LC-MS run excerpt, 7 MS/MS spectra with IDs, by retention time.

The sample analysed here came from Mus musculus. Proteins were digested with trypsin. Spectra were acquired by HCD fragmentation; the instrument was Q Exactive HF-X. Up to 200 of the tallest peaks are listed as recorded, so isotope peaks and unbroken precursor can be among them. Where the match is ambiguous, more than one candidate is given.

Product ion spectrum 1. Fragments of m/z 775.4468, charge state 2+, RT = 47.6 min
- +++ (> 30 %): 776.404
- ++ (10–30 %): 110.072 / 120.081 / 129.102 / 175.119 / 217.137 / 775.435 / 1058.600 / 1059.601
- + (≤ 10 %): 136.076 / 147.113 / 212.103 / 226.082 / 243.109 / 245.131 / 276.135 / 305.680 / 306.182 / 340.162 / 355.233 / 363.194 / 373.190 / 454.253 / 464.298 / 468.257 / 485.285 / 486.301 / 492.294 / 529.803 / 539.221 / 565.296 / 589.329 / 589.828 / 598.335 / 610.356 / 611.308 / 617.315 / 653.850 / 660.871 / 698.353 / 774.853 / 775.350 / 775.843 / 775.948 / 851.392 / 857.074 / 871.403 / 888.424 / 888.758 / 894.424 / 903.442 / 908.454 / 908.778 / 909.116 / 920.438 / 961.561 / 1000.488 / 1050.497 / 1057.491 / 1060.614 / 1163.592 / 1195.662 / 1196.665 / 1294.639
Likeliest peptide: LLQHPFVTQPLTR
Certainty: 90%
Identified fragments: Imm-H = 110.072 | Imm-F = 120.081 | y1 = 175.119 | b3 = 355.233 | a4 = 464.298 | y4 = 486.301 | b4 = 492.294 | y9²⁺ = 529.803 | y10-H2O²⁺ = 589.329 | y10-H2O²⁺ iso1 = 589.828 | y10²⁺ = 598.335 | y11-NH3²⁺ = 653.850 | y8 = 961.561 | y9 = 1058.600 | y9 iso1 = 1059.601 | y10 = 1195.662 | y10 iso1 = 1196.665

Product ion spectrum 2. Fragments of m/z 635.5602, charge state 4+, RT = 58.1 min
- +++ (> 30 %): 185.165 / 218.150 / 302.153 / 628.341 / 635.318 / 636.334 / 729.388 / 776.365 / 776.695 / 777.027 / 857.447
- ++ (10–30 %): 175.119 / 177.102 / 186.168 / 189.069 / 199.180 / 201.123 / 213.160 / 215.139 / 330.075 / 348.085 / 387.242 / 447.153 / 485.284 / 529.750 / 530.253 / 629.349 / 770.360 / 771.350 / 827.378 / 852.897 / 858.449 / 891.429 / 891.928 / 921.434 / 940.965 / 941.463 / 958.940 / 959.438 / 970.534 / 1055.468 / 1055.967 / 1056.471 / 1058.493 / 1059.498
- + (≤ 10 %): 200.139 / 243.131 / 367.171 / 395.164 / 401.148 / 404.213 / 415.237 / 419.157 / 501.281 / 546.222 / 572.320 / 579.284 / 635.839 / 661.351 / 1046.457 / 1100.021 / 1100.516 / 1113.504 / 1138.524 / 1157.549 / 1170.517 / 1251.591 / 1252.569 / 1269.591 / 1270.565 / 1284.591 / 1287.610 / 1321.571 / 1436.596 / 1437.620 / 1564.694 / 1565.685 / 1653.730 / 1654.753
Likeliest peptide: VIECDVVKDYAFVHMEKEADAK
Certainty: 90%
Identified fragments: a2 = 185.165 | a2 iso1 = 186.168 | y2-H2O = 200.139 | y2-NH3 = 201.123 | b2 = 213.160 | y2 = 218.150 | int. ECD-H2O = 330.075 | int. ECD = 348.085 | y4 = 404.213 | int. ECDV = 447.153 | y9²⁺ = 529.750 | y9²⁺ iso1 = 530.253 | y10²⁺ = 579.284 | y6 = 661.351 | y20³⁺ = 776.365 | y20³⁺ iso1 = 776.695 | y20³⁺ iso2 = 777.027 | y14²⁺ = 827.378 | y15²⁺ = 891.429 | y15²⁺ iso1 = 891.928 | y8 = 921.434 | y16²⁺ = 940.965 | y16²⁺ iso1 = 941.463 | y9 = 1058.493 | y9 iso1 = 1059.498 | y11-NH3 = 1287.610
Likely co-fragmented peptide: MGLIQTPDQLR (2+, m/z 636.34): y1 = 175.119 | b2 = 189.069 | b3 = 302.153 | b4 = 415.237 | y5 = 628.341 | y6 = 729.388 | y7 = 857.447 | y8 = 970.534

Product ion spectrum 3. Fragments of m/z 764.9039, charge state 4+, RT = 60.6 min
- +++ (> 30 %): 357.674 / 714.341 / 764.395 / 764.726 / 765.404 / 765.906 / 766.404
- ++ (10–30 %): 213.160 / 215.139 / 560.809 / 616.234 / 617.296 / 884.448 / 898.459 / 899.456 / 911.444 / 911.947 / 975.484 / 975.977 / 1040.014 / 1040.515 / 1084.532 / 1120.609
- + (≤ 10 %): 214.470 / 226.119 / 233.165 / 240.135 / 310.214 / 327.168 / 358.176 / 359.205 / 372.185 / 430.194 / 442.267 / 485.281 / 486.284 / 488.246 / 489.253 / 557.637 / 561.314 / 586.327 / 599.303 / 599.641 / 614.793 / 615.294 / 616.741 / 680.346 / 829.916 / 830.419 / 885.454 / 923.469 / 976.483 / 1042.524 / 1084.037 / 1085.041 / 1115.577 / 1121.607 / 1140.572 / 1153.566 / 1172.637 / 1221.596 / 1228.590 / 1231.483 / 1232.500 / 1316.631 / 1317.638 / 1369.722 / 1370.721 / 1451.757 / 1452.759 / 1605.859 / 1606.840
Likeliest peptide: LTLNLKEDEIEAHVPKENVGLPEESPR
Certainty: 90%
Identified fragments: b2 = 215.139 | b3-H2O = 310.214 | y6²⁺ = 357.674 | y6²⁺ iso1 = 358.176 | y3 = 359.205 | b4 = 442.267 | y4 = 488.246 | y4 iso1 = 489.253 | y5 = 617.296 | y6 = 714.341 | y8 = 884.448 | y8 iso1 = 885.454 | b20²⁺ = 1115.577 | b12 = 1369.722 | b12 iso1 = 1370.721 | y13 = 1451.757 | y13 iso1 = 1452.759 | b14 = 1605.859

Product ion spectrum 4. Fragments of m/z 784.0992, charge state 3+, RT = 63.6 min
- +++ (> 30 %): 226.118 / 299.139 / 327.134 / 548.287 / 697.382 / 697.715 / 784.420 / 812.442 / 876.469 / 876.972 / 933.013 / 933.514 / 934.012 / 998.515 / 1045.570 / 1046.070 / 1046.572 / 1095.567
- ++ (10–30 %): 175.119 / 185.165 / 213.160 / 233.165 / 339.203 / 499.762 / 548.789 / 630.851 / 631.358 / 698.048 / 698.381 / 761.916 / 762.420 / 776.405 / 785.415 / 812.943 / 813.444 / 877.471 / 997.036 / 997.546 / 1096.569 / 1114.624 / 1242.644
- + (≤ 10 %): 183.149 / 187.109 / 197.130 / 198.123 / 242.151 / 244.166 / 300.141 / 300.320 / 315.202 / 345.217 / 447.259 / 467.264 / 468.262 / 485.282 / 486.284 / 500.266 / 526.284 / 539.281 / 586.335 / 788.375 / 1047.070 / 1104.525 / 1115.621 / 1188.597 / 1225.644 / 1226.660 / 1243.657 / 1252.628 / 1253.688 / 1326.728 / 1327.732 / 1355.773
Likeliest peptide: LFPQLQTYVPYRPHPPQLR
Certainty: 90%
Identified fragments: y1 = 175.119 | a2 = 233.165 | int. PQL = 339.203 | int. PQLQ = 467.264 | y10²⁺ = 630.851 | y10²⁺ iso1 = 631.358 | y17³⁺ = 697.382 | y17³⁺ iso1 = 697.715 | y17³⁺ iso2 = 698.048 | y17³⁺ iso3 = 698.381 | y12²⁺ = 761.916 | y12²⁺ iso1 = 762.420 | y13²⁺ = 812.442 | y13²⁺ iso1 = 812.943 | y13²⁺ iso2 = 813.444 | y14²⁺ = 876.469 | y14²⁺ iso1 = 876.972 | y14²⁺ iso2 = 877.471 | y15²⁺ = 933.013 | y15²⁺ iso1 = 933.514 | y15²⁺ iso2 = 934.012 | y16²⁺ = 997.036 | y16²⁺ iso1 = 997.546 | y17²⁺ = 1045.570 | y17²⁺ iso1 = 1046.070 | y17²⁺ iso2 = 1046.572 | y17²⁺ iso3 = 1047.070
Likely co-fragmented peptide: YYFPPIANEETPK (2+, m/z 784.89): y2 = 244.166 | b2 = 327.134 | y7 = 788.375 | y9 = 998.515 | y10 = 1095.567 | y11 = 1242.644

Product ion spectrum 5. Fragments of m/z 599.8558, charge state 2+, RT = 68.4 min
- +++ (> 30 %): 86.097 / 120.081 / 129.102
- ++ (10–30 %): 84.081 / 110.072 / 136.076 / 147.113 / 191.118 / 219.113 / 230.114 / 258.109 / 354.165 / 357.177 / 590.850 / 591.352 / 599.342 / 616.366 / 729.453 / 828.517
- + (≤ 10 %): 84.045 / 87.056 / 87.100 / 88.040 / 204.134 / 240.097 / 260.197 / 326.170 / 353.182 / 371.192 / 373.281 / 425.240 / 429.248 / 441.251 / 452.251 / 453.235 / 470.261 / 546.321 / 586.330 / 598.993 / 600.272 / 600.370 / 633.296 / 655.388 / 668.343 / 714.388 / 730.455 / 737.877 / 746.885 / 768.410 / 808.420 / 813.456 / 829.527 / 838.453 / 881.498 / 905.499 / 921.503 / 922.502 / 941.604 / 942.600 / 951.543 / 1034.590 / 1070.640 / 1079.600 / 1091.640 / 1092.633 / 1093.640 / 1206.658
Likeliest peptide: QELVLNELIK
Certainty: 99%
Identified fragments: Imm-E-H2O = 84.045 | Imm-K-NH3 = 84.081 | Imm-L/I = 86.097 | Imm-N = 87.056 | Imm-L/I iso1 = 87.100 | y1-H2O = 129.102 | y1 = 147.113 | a2 = 230.114 | b2-H2O = 240.097 | b2 = 258.109 | y2 = 260.197 | b3-H2O = 353.182 | b3-NH3 = 354.165 | int. LNE = 357.177 | b3 = 371.192 | y3 = 373.281 | b4-H2O = 452.251 | b4-NH3 = 453.235 | b4 = 470.261 | parent-H2O²⁺ = 590.850 | parent-H2O²⁺ iso1 = 591.352 | y5 = 616.366 | y6 = 729.453 | y6 iso1 = 730.455 | b7-H2O = 808.420 | y7 = 828.517 | y7 iso1 = 829.527 | b8-H2O = 921.503 | b8-H2O iso1 = 922.502 | y8 = 941.604 | y8 iso1 = 942.600 | b9-H2O = 1034.590 | y9 = 1070.640

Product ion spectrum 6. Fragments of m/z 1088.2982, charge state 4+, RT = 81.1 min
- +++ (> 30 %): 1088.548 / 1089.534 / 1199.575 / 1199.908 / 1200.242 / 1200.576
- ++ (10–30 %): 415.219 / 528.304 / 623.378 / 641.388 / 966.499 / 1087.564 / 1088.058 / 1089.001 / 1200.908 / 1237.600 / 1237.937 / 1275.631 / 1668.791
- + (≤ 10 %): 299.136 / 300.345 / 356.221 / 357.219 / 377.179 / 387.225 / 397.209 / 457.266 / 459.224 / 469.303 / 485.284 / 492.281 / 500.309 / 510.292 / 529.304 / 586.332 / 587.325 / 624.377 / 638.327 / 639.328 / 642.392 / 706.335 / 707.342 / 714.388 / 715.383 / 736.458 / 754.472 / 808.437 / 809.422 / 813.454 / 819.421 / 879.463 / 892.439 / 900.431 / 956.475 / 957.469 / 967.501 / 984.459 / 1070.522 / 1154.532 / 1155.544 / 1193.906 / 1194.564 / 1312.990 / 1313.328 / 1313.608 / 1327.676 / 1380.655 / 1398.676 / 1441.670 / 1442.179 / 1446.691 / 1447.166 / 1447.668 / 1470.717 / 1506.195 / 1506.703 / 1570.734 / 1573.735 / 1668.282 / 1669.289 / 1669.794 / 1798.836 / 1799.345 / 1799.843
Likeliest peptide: ATLEILIPDFVKQTSEEKPKDSEELEYFNHISIEDSR
Certainty: 90%
Identified fragments: int. LEI = 356.221 | y3 = 377.179 | a4 = 387.225 | b4-H2O = 397.209 | b4 = 415.219 | int. TLEI = 457.266 | int. PDFV = 459.224 | int. LEIL = 469.303 | a5 = 500.309 | b5-H2O = 510.292 | b5 = 528.304 | b5 iso1 = 529.304 | b6-H2O = 623.378 | b6-H2O iso1 = 624.377 | b6 = 641.388 | b6 iso1 = 642.392 | y6 = 706.335 | y6 iso1 = 707.342 | b7-H2O = 736.458 | b7 = 754.472 | y7 = 819.421 | y8 = 956.475 | y16²⁺ = 984.459 | y9 = 1070.522 | y19²⁺ = 1154.532 | y30³⁺ = 1199.575 | y30³⁺ iso1 = 1199.908 | y30³⁺ iso2 = 1200.242 | y30³⁺ iso3 = 1200.576 | y11 = 1380.655 | y24²⁺ = 1441.670 | y24²⁺ iso1 = 1442.179 | y30²⁺ = 1798.836 | y30²⁺ iso1 = 1799.345 | y30²⁺ iso2 = 1799.843

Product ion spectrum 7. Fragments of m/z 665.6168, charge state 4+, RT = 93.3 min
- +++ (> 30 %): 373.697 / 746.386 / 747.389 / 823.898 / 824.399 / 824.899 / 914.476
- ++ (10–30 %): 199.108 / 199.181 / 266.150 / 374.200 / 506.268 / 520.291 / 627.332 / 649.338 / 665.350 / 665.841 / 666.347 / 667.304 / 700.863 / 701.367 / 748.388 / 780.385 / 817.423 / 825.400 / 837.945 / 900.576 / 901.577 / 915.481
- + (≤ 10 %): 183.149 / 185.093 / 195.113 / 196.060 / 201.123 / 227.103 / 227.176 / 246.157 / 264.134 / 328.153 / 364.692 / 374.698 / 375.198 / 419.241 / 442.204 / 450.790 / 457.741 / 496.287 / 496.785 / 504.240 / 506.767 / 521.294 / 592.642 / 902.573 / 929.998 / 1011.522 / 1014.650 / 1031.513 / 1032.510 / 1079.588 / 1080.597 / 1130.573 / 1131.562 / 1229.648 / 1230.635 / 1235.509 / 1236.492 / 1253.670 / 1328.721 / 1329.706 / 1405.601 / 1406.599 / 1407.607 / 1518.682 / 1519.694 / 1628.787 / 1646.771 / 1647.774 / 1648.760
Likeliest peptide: QYPISLVLAPTRELAVQIYEEAR
Certainty: 90%
Identified fragments: y2 = 246.157 | a2 = 264.134 | y3 = 375.198 | y4 = 504.240 | y5 = 667.304 | y6 = 780.385 | y14²⁺ = 837.945 | y16²⁺ = 929.998 | y19²⁺ = 1079.588
Likely co-fragmented peptide: KLGIDDLVHFDFMDPPAPETLMR (4+, m/z 665.08): y3 = 419.241 | y4 = 520.291 | y6 = 746.386 | y7 = 817.423 | y8 = 914.476 | y9 = 1011.522 | y13 = 1519.694